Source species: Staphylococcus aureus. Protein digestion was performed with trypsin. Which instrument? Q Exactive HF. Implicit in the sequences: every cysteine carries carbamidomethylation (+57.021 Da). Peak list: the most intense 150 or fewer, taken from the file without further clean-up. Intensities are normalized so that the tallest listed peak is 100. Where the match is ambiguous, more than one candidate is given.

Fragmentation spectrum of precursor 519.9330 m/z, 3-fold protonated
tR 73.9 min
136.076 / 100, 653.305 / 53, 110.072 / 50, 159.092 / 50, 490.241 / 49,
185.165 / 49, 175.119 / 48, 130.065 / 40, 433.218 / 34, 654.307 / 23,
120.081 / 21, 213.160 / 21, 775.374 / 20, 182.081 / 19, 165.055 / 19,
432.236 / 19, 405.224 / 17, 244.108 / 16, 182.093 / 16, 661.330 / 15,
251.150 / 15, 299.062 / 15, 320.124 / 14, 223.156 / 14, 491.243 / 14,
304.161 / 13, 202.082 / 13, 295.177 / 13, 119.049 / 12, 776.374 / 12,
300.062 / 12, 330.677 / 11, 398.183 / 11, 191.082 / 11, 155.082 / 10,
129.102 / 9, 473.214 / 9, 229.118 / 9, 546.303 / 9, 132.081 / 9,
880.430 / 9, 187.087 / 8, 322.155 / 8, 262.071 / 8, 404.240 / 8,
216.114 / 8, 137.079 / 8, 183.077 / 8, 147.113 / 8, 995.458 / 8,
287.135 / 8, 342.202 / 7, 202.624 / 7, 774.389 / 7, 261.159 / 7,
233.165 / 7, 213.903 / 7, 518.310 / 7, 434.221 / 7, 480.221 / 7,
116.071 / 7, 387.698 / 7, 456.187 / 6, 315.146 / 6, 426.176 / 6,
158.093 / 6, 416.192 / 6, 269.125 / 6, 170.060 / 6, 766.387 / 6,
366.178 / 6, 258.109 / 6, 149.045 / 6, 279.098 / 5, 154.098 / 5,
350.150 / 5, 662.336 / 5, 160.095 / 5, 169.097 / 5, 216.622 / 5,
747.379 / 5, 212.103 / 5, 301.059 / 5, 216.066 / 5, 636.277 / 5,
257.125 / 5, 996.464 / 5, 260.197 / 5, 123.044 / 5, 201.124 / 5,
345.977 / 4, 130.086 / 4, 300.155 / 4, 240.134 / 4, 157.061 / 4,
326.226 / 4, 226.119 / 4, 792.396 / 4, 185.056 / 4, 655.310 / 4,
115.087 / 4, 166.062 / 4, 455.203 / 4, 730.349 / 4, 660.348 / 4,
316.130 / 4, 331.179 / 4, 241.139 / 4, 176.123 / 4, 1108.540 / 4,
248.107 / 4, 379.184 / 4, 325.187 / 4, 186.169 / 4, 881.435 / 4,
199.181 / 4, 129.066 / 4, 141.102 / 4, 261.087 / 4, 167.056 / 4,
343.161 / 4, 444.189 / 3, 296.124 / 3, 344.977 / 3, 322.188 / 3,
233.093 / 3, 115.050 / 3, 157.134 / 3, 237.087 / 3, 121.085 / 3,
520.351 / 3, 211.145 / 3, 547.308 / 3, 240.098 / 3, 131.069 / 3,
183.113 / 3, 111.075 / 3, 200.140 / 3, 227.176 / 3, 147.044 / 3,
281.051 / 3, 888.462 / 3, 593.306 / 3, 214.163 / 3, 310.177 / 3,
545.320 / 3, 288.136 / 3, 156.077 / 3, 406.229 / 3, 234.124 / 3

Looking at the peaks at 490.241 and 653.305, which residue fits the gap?
Gap: 163.064 | Match: tyrosine (Y) | Residue mass: 163.063

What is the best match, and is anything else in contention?
QAIHIDNIYWER
Conf.: 0.99

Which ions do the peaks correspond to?
imm H 110.072, imm H iso1 111.075, imm Y 136.076, imm Y iso1 137.079, y1-NH3 158.093, imm W 159.092, imm W iso1 160.095, y1 175.119, y1 iso1 176.123, b2-H2O 182.093, b2-NH3 183.077, int. ID-CO 201.124, b4-H2O++ 216.622, int. IH-CO 223.156, int. ID 229.118, int. IH 251.150, y2-NH3 287.135, int. WE-CO 288.136, b3-H2O 295.177, y2 304.161, int. WE 316.130, int. YW-CO 322.155, int. AIH 322.188, b6-H2O++ 330.677, b6-H2O++ iso1 331.179, int. IDN 343.161, int. YW 350.150, int. HID 366.178, b7-H2O++ 387.698, b4-H2O 432.236, b4-NH3 433.218, b4-NH3 iso1 434.221, y3-NH3 473.214, int. HIDN 480.221, y3 490.241, y3 iso1 491.243, b5-H2O 545.320, b5-NH3 546.303, b5-NH3 iso1 547.308, y4-NH3 636.277, y4 653.305, y4 iso1 654.307, y4 iso2 655.310, b6-H2O 660.348, b6-NH3 661.330, b6-NH3 iso1 662.336, y5 766.387, b7-H2O 774.389, b7-NH3 775.374, b7-NH3 iso1 776.374, b7 792.396, y6 880.430, y6 iso1 881.435, b8-NH3 888.462, y7 995.458, y7 iso1 996.464, y8 1108.540